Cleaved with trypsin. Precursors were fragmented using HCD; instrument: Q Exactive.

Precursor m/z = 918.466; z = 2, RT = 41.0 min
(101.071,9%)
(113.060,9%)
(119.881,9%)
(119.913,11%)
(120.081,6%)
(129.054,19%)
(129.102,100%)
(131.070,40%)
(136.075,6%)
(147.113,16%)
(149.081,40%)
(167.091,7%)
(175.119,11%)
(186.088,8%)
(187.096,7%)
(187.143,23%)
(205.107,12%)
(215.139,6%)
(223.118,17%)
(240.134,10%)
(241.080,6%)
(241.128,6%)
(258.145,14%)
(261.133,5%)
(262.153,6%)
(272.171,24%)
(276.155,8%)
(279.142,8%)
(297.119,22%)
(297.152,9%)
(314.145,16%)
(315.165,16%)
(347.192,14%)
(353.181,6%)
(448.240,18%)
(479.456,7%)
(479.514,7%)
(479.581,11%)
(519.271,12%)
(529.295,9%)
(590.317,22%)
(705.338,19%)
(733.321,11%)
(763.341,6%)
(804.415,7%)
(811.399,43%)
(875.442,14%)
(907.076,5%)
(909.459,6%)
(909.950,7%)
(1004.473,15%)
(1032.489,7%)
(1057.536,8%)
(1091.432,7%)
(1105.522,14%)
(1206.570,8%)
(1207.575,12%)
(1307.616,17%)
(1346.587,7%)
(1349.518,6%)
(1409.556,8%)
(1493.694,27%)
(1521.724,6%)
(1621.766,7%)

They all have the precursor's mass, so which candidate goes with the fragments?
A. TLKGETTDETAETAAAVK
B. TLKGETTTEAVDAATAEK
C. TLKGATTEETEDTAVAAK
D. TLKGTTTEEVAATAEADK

B, namely TLKGETTTEAVDAATAEK. The matched b and y ions number 9 for A, 18 for B, 6 for C and 8 for D.

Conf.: 99%
Fragment assignments: {"129.102": "y1-18", "147.113": "y1", "187.143": "a2", "215.139": "b2", "258.145": "y2-18", "276.155": "y2", "315.165": "internal KGE", "347.192": "y3", "448.240": "y4", "519.271": "y5", "529.295": "b5", "590.317": "y6", "705.338": "y7", "804.415": "y8", "811.399": "y16^2+", "875.442": "y9", "909.459": "precursor-18^2+", "909.950": "precursor-17^2+", "1004.473": "y10", "1105.522": "y11", "1206.570": "y12", "1307.616": "y13", "1493.694": "y15", "1621.766": "y16"}